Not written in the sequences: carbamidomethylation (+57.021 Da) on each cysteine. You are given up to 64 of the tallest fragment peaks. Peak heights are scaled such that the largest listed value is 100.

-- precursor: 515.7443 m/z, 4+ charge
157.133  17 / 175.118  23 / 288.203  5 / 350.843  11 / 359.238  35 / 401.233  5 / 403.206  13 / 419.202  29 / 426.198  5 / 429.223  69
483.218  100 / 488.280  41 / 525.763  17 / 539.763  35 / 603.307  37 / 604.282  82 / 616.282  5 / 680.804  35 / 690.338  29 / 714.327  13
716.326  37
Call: GRFESHHNIEYSDEALR
Estimated confidence: high
Modified residues: none
Calculated monoisotopic mass: 2058.9508 Da
Precursor mass error: -1.3 ppm
Matched intensity: 64%
Cleavages seen: 12 of 16
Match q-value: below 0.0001
Source protein: ATP-dependent serine protease (clpA, Q88FS5)
Residues: 367-383
Stretches of unproven order: G1-R2, F3-H6
Peak labels: y1 at 175.118; y2 at 288.203; y3 at 359.238; y4 at 488.280; y5 at 603.307; y6 at 690.338; y15³⁺ at 616.282; b6 at 714.327; b7²⁺ at 426.198; b8²⁺ at 483.218; b9²⁺ at 539.763; b10²⁺ at 604.282

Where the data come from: The specimen is from Pseudomonas putida KT2440. The sample: strain: PaW85 (KT2440 isogenic); material: whole cells; genotype: rluA deletion; medium: M9 glucose + casamino acids; time: mid-log phase. Digestion enzyme: trypsin. Instrument for these spectra: LTQ Orbitrap XL.